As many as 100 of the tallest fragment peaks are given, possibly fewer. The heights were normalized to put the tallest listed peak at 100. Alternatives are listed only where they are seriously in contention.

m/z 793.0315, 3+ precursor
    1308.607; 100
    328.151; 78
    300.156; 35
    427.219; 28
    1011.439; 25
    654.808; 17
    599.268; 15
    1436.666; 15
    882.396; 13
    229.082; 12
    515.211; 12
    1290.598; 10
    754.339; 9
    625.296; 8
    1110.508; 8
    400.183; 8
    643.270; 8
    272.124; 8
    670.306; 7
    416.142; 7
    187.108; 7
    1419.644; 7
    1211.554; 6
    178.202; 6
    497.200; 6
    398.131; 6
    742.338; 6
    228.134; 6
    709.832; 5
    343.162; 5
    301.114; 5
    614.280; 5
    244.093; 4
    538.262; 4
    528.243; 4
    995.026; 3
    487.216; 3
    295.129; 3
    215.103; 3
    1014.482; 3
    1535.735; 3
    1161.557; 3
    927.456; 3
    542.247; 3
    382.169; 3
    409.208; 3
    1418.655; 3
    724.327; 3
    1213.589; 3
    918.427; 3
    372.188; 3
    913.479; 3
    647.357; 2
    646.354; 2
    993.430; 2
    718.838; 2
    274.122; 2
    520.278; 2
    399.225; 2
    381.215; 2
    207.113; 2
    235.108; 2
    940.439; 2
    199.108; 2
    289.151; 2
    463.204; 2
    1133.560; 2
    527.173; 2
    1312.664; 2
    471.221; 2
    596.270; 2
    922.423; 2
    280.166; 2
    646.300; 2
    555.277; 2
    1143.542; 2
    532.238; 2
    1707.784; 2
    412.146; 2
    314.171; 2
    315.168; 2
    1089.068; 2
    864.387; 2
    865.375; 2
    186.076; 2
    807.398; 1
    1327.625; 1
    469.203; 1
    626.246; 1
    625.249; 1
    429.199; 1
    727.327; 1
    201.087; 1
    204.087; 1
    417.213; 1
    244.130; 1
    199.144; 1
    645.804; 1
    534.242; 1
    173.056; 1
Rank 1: [Acetyl]-ADVVDGAGDVQPTVEQESRSFE (confidence 99%)
PTMs: acetylation on the N-terminus; Error: +0.4 ppm; Matched intensity: 78%; Backbone bonds with an ion: 18 of 21; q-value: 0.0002; Protein: Uncharacterized protein (LOC112283890, A0A2K1KEL5); Protein positions: 2-23; Precursor neutral mass: 2376.073 Da; Order not shown by the fragments: A1-D2, R19-S20, F21-E22
Peak annotations:
y2 295.129
y4 538.262
y5 625.296
y6 754.339
y7 882.396
y8 1011.439
y9 1110.508
y10 1211.554
y11 1308.607
y11++ 654.808
y12 1436.666
y12++ 718.838
y13 1535.735
y15 1707.784
y17++ 918.427
b2 229.082
b3 328.151
b4 427.219
b5 542.247
b6 599.268
b7 670.306
b8 727.327
y7-H2O 864.387
y7-NH3 865.375
y8-H2O 993.430
y11-H2O 1290.598
y11-H2O++ 645.804
y11-NH3++ 646.300
y12-H2O 1418.655
y12-NH3 1419.644
y12-H2O++ 709.832
b4-H2O 409.208
a2 201.087
a3 300.156
a4 399.225
int(DG) 173.056
int(DV-CO) 187.108
int(PT) 199.108
int(VV) 199.144
int(SF-CO) 207.113
int(DV) 215.103
int(VQ) 228.134
int(SF) 235.108
int(DGA) 244.093
int(VDG) 272.124
int(DGAG) 301.114
int(DVV) 314.171
int(DVQ) 343.162
int(GDVQ) 400.183
int(DVVD) 429.199
int(PTVEQ) 555.277

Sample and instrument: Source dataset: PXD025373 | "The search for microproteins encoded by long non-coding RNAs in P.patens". The origin of the sample is Physcomitrium patens. The spectra come from peptides that were not subjected to protease digestion. Run on Q Exactive HF, fragmented with HCD.